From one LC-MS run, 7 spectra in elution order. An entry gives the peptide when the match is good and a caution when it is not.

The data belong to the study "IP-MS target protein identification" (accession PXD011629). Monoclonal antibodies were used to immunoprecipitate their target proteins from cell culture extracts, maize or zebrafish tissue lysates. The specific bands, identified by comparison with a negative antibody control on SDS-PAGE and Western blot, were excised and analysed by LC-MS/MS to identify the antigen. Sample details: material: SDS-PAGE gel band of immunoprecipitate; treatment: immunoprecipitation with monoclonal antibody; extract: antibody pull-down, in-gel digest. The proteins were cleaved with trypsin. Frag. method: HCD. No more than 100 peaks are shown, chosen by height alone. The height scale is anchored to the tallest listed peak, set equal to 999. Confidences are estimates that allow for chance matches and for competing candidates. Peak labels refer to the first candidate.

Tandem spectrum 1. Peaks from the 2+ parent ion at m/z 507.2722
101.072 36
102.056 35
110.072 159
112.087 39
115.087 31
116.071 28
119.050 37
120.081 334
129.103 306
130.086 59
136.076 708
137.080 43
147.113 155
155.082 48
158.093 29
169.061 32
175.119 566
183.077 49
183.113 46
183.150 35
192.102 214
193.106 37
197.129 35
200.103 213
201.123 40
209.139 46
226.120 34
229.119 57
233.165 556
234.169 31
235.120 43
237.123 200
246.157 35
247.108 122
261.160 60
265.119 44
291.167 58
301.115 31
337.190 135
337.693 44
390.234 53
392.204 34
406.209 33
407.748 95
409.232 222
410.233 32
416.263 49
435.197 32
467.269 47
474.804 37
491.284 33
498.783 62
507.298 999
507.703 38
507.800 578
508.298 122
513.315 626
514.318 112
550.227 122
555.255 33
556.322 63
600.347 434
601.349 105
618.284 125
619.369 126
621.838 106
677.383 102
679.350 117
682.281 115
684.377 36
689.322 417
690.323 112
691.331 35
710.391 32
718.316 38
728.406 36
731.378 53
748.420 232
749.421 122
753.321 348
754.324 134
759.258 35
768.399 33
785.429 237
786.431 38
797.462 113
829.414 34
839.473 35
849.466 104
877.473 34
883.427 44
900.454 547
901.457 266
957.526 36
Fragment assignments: 175.119: y1+ +R; 246.157: y2+ +A; 416.263: y4+ +GL; 513.315: y5+ +P; 600.347: y6+ +S; 728.406: y7+ +Q; 785.429: y8+ +G; 900.454: y9+ +N(deam); 229.119: b2+ +LN(deam); 158.093: y1-NH3+; 710.391: y7-H2O+; 883.427: y9-NH3+; 201.123: a2+; 301.115: internal N(deam)GQ; 101.072: immonium Q; 112.087: immonium R-NH3; 514.318: y5+ 13C; 601.349: y6+ 13C; 786.431: y8+ 13C; 901.457: y9+ 13C
Potential peptides:
- LN(deam)GQSPGLAR (prob. 0.99)
PTMs: deamidation on N2; Bonds covered: 8 of 9; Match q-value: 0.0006

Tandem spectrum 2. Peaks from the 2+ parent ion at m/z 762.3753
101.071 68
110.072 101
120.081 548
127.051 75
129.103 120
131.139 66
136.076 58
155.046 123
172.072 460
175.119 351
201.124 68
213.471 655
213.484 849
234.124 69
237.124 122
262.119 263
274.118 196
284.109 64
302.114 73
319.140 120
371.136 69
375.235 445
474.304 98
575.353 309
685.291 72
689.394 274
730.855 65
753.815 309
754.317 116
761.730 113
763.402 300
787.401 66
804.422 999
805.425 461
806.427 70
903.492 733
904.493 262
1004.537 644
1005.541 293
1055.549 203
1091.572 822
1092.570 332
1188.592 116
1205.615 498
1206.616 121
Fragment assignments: 175.119: y1+ +R; 375.235: y3+ +TV; 474.304: y4+ +V; 575.353: y5+ +T; 689.394: y6+ +N; 804.422: y7+ +N(deam); 903.492: y8+ +V; 1004.537: y9+ +T; 1091.572: y10+ +S; 1205.615: y11+ +N; 172.072: b2+ +GN; 319.140: b3+ +F; 787.401: y7-NH3+; 1188.592: y11-NH3+; 155.046: b2-NH3+; 302.114: b3-NH3+; 201.124: internal TV; 234.124: internal NF-CO; 262.119: internal NF; 120.081: immonium F; 805.425: y7+ 13C; 806.427: y7+ 13C2; 904.493: y8+ 13C; 1005.541: y9+ 13C; 1092.570: y10+ 13C; 1206.616: y11+ 13C
Potential peptides:
- GNFNSTVN(deam)NTVTVR (prob. 0.95)
PTMs: deamidation on N8; Bonds covered: 11 of 13; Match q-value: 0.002

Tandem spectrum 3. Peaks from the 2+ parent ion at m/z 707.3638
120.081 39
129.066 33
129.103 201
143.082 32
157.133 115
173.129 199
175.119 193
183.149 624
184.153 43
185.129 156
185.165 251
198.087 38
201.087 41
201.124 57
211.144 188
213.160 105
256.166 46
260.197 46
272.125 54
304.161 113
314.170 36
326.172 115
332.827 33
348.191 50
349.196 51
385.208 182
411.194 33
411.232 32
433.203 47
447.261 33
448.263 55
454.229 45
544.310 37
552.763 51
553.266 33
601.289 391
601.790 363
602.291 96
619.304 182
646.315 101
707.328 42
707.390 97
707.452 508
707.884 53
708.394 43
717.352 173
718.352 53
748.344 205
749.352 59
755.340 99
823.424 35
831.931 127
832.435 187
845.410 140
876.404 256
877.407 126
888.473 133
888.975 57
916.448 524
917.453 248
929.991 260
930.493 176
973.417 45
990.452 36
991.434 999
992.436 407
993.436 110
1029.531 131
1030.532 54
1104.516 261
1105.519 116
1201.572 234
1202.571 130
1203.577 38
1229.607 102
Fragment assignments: 175.119: y1+ +R; 304.161: y2+ +E; 433.203: y3+ +E; 619.304: y5+ +SV; 748.344: y6+ +E; 876.404: y7+ +Q; 991.434: y8+ +N(deam); 1104.516: y9+ +L; 552.763: y9++; 1201.572: y10+ +P; 601.289: y10++; 213.160: b2+ +LV; 973.417: y8-H2O+; 185.165: a2+; 183.149: internal PL-CO; 211.144: internal PL; 326.172: internal PLN(deam); 454.229: internal PLN(deam)Q; 184.153: internal PL-CO 13C; 553.266: y9++ 13C; 601.790: y10++ 13C; 602.291: y10++ 13C2; 749.352: y6+ 13C; 877.407: y7+ 13C; 992.436: y8+ 13C; 993.436: y8+ 13C2; 1105.519: y9+ 13C; 1202.571: y10+ 13C; 1203.577: y10+ 13C2
Potential peptides:
- LVPLN(deam)QESVEER (prob. 0.99)
PTMs: deamidation on N5; Bonds covered: 9 of 11; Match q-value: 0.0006

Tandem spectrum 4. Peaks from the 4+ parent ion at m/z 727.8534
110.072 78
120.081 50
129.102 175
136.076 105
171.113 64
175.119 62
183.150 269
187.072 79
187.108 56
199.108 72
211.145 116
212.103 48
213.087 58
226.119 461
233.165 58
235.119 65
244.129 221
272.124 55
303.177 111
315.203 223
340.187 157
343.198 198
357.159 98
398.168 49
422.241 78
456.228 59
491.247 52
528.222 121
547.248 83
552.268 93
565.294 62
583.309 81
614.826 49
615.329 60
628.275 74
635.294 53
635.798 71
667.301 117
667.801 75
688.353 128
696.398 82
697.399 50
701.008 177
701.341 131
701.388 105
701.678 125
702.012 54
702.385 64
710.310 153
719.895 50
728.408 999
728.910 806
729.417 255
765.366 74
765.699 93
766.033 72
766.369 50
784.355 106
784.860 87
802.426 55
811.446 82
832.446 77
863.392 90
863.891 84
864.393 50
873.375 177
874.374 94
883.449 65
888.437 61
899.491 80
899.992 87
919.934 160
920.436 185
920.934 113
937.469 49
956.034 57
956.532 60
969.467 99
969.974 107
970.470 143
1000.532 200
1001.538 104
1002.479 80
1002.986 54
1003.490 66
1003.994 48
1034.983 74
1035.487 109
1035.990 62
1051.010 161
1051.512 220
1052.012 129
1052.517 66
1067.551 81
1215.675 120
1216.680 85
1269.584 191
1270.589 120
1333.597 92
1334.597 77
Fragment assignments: 528.222: y5+; 1333.597: y13+; 667.301: y13++; 784.355: y15++ +PH; 863.392: y17++ +SA; 919.934: y18++ +L; 969.467: y19++ +V; 1034.983: y20++ +M; 765.366: y22+++ +PQ; 187.108: b2+ +VS; 244.129: b3+ +G; 343.198: b4+ +V; 970.470: b10+; 937.469: y19-CH4SO++; 1002.986: y20-CH4SO++; 226.119: b3-H2O+; 315.203: a4+; 272.124: internal VGD; 357.159: internal PQM; 398.168: internal GDPQ; 456.228: internal PQMV; 110.072: immonium H; 667.801: y13++ 13C; 765.699: y22+++ 13C; 766.033: y22+++ 13C2; 766.369: y22+++ 13C3; 784.860: y15++ 13C; 863.891: y17++ 13C; 864.393: y17++ 13C2; 920.436: y18++ 13C; 920.934: y18++ 13C2; 969.974: y19++ 13C; 1003.490: y20-CH4SO++ 13C; 1003.994: y20-CH4SO++ 13C2; 1035.487: y20++ 13C; 1035.990: y20++ 13C2; 1334.597: y13+ 13C
Potential peptides:
- VSGVVGDPQMVLSAPHPGLSEAHNPAGHM(ox) via the M+1 peak (prob. 0.50)
- VSGVVGDPQMVLSAPHPGLSEAHNP(ox)AGHM via the M+1 peak (prob. 0.35)
Too few site-determining ions to place the modification firmly.

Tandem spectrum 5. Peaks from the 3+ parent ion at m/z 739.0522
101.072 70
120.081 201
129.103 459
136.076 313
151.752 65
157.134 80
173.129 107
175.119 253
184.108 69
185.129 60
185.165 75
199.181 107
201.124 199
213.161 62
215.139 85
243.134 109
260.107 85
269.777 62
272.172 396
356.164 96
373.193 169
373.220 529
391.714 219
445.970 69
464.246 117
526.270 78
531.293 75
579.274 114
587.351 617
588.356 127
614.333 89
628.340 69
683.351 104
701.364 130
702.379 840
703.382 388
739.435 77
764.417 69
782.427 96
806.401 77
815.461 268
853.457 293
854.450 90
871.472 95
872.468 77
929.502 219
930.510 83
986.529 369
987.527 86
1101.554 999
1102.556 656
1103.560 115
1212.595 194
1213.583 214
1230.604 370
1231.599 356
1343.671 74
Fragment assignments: 175.119: y1+ +R; 272.172: y2+ +P; 373.220: y3+ +T; 587.351: y5+ +TI; 702.379: y6+ +D; 815.461: y7+ +I; 929.502: y8+ +N; 986.529: y9+ +G; 1101.554: y10+ +N(deam); 1230.604: y11+ +E; 1343.671: y12+ +L; 260.107: b2+ +QM; 373.193: b3+ +L; 614.333: b6+ +LGA; 701.364: b7+ +S; 871.472: b9+ +VA; 1212.595: y11-H2O+; 356.164: b3-NH3+; 526.270: b5-NH3+; 683.351: b7-H2O+; 782.427: b8-H2O+; 853.457: b9-H2O+; 854.450: b9-NH3+; 101.072: a1+; 157.134: internal AL-CO; 185.129: internal AL; 215.139: internal TI; 243.134: internal LE; 588.356: y5+ 13C; 703.382: y6+ 13C; 872.468: b9+ 13C; 930.510: y8+ 13C; 987.527: y9+ 13C; 1102.556: y10+ 13C; 1103.560: y10+ 13C2; 1231.599: y11+ 13C
Potential peptides:
- QMLLGASVALEN(deam)GNIDTITPR via the M+1 peak (prob. 0.90)
PTMs: deamidation on N12; Bonds covered: 15 of 20

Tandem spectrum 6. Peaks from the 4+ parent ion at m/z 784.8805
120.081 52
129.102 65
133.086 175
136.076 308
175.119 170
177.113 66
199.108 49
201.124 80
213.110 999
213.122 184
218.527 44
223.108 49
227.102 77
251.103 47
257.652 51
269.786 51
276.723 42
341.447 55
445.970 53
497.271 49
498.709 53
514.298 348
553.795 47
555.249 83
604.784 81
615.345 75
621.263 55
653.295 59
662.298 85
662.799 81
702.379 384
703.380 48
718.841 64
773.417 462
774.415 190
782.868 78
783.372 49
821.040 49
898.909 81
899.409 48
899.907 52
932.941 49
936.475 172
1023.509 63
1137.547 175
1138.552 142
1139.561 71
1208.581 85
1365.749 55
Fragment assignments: 175.119: y1+ +R; 514.298: y4+ +PEL; 257.652: y4++; 615.345: y5+ +T; 702.379: y6+ +S; 773.417: y7+ +A; 936.475: y8+ +Y; 1023.509: y9+ +S; 1137.547: y10+ +N; 498.709: b8++; 555.249: b9++ +L; 604.784: b10++ +V; 662.298: b11++ +D; 718.841: b12++ +L; 782.868: b13++ +Q; 497.271: y4-NH3+; 621.263: b5-H2O+; 653.295: b11-H2O++; 898.909: b15-H2O++; 199.108: internal TP; 201.124: internal SL; 223.108: internal YS-CO; 227.102: internal PE; 251.103: internal YS; 136.076: immonium Y; 662.799: b11++ 13C; 703.380: y6+ 13C; 774.415: y7+ 13C; 783.372: b13++ 13C; 899.409: b15-H2O++ 13C; 899.907: b15-H2O++ 13C2; 1138.552: y10+ 13C; 1139.561: y10+ 13C2
Potential peptides:
- EHEKDPEMLVDLQYSLANSYASTPELR via the M+1 peak (prob. 0.99)
PTMs: none; Bonds covered: 14 of 26; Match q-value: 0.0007

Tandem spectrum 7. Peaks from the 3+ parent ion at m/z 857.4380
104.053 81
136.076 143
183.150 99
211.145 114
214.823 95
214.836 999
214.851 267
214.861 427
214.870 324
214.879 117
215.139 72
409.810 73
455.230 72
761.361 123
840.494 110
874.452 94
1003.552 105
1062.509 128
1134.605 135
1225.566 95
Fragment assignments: 761.361: y6+; 874.452: y7+ +L; 1062.509: y9+ +GM; 1225.566: y10+ +Y; 840.494: b8+; 1003.552: b9+ +Y; 1134.605: b10+ +M; 104.053: immonium M; 136.076: immonium Y
Potential peptides:
- KQAQIASLYMPLYGMLLDNM(ox)PR via the M+1 peak (prob. 0.85)
PTMs: oxidation on M20; Bonds covered: 7 of 21; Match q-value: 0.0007